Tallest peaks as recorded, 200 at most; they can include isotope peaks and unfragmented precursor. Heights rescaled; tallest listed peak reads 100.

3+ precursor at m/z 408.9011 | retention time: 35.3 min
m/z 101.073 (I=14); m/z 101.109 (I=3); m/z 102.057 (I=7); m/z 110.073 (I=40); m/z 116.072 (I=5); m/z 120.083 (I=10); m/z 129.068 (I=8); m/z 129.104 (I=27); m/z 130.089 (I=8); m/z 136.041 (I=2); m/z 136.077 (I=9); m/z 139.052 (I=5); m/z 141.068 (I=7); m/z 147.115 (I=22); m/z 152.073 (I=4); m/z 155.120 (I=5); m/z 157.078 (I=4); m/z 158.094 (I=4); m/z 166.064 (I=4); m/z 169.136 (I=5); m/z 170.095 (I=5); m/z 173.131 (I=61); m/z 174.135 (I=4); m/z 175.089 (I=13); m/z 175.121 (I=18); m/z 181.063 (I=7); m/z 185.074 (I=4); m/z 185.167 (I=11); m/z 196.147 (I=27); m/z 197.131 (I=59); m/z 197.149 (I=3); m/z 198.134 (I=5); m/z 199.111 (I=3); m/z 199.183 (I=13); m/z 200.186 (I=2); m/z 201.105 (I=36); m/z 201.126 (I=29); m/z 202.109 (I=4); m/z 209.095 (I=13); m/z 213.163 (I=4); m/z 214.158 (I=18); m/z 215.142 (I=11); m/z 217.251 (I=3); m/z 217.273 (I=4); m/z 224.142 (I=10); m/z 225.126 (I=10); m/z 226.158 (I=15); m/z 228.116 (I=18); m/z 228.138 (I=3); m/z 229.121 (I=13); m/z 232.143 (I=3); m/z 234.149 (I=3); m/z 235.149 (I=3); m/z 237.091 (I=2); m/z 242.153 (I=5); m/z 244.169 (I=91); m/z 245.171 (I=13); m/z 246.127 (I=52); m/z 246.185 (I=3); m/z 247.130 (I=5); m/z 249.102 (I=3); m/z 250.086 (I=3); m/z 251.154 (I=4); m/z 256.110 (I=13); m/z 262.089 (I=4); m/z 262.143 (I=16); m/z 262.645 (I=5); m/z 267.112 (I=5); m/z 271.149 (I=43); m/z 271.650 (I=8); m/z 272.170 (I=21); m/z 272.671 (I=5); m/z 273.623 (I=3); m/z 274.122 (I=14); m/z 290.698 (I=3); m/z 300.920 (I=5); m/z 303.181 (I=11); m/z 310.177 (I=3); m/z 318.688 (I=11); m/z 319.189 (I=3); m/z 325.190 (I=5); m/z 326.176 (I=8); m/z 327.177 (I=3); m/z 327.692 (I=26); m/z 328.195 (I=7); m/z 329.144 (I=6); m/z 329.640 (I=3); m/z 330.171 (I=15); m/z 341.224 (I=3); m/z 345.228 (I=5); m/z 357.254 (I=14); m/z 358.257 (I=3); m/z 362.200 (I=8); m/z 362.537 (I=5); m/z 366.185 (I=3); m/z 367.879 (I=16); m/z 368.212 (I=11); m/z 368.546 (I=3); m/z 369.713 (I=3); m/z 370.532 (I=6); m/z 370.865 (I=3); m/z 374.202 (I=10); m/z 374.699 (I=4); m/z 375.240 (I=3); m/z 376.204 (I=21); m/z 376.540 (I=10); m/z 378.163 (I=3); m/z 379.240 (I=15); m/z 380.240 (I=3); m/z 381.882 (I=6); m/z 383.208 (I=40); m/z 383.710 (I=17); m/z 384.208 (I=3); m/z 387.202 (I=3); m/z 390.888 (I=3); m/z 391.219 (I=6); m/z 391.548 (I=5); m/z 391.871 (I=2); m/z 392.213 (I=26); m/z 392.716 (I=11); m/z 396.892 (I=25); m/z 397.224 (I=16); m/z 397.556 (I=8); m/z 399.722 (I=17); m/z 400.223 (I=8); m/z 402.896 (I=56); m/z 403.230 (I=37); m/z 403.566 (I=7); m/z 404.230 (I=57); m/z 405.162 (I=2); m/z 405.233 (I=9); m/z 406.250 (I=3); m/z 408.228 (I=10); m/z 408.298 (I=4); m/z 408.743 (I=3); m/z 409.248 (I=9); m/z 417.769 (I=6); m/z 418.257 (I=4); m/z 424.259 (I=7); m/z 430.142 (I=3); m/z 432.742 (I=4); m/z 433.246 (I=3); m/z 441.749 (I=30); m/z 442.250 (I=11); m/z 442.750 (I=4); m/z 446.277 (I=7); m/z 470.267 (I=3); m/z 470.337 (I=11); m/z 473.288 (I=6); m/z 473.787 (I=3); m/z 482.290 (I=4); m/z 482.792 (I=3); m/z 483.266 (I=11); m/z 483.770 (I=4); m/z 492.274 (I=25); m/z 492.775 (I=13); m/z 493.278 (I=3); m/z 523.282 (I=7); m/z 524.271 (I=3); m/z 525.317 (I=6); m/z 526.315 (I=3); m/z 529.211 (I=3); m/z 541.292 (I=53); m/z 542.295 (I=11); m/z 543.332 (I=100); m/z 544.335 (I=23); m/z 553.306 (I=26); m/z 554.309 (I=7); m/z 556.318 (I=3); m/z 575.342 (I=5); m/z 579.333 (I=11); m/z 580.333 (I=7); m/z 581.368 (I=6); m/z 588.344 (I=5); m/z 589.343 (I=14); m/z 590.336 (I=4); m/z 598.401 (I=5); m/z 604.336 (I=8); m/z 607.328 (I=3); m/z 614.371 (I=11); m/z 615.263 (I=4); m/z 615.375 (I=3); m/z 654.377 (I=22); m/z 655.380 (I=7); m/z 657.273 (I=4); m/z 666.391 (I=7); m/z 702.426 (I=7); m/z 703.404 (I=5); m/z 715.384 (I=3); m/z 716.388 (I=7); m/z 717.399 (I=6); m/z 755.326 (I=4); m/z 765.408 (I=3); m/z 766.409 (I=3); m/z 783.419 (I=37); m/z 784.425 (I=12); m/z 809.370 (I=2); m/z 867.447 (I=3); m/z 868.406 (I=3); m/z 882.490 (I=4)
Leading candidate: QLTVEIHTQR - 99%
Chemical formula: C52H89N17O17 | Calculated monoisotopic mass: 1223.6622 Da | Precursor mass error: +15.7 ppm | Intensity explained: 39% | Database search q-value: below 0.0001 | Neutral mass: 1223.681 Da | Order taken from the database: Q1-L2
Ion assignments:
  404.230 y3
  402.896 prec-H2O³⁺
  541.292 y4
  271.149 y4²⁺
  383.208 y6-H2O²⁺
  110.073 imm. H
  783.419 y6
  403.230 prec-H2O³⁺ isotope
  441.749 y7²⁺
  392.213 y6²⁺
  327.692 y5²⁺
  553.306 b5-H2O
  492.274 y8²⁺
  654.377 y5
  214.158 a2
  175.121 y1
  383.710 y6-H2O²⁺ isotope
  262.143 y4-H2O²⁺
  330.171 internal TVE
  101.073 a1
  492.775 y8²⁺ isotope
  784.425 y6 isotope
  542.295 y4 isotope
  318.688 y5-H2O²⁺
  303.181 y2
  483.266 y8-H2O²⁺
  392.716 y6²⁺ isotope
  442.250 y7²⁺ isotope
  224.142 b2-H2O
  225.126 b2-NH3
  405.233 y3 isotope
  326.176 b3-NH3
  271.650 y4²⁺ isotope
  554.309 b5-H2O isotope
  403.566 prec-H2O³⁺ 2nd isotope
  666.391 b6-H2O
  655.380 y5 isotope
  523.282 y4-H2O
  328.195 y5²⁺ isotope
  102.057 imm. E
  424.259 b4-H2O
  325.190 b3-H2O
  242.153 b2
  262.645 y4-H2O²⁺ isotope
  483.770 y8-H2O²⁺ isotope
  882.490 y7
  442.750 y7²⁺ 2nd isotope
  432.742 y7-H2O²⁺
  158.094 y1-NH3
  384.208 y6-H2O²⁺ 2nd isotope
  493.278 y8²⁺ 2nd isotope
  433.246 y7-H2O²⁺ isotope
  765.408 y6-H2O
  319.189 y5-H2O²⁺ isotope
  387.202 y3-NH3
  327.177 b3-NH3 isotope
Probable co-eluting peptide: NM[+15.9949]EHVQIIPK (3+, m/z 408.89): y1 147.115, y2 244.169, b2 262.089, y3 357.254, y4 470.337, y5 598.401, b6 755.326, b7 868.406

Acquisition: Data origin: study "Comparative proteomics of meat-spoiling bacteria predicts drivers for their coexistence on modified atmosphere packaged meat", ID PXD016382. Enzyme: trypsin. Instrument: Q Exactive HF-X; fragmentation: HCD.